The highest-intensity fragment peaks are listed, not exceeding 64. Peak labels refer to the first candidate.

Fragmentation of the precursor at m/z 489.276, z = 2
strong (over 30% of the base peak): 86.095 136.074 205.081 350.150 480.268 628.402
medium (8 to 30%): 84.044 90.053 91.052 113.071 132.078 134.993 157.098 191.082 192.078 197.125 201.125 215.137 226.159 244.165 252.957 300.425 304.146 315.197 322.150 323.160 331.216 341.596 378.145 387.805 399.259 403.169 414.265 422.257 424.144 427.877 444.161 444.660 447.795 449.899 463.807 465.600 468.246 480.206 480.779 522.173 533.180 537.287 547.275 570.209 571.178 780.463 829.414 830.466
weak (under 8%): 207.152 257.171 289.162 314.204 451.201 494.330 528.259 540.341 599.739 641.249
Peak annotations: 628.402 y6 | 350.150 b2 | 86.095 imm. L/I | 480.268 parent-H2O++ | 136.074 imm. Y | 244.165 y2 | 414.265 y4 | 322.150 a2 | 315.197 y3 | 451.201 b3 | 314.204 internal TLV
What it could be:
1. YWTLVAPK (near certain, 98%)
Elemental formula: C49H72N10O11
Explained intensity: 35%
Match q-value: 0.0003
Protein match: Beta-galactosidase (L484_008787, W9SXA5)

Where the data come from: The origin of the sample is Morus alba. Recorded for this sample: material: suspension culture cells; extract: total protein, phenol extraction, tryptic digest; time: 72 h. The digestion used trypsin. Mass spectrometer 6550 iFunnel Q-TOF LC/MS, fragmentation CID.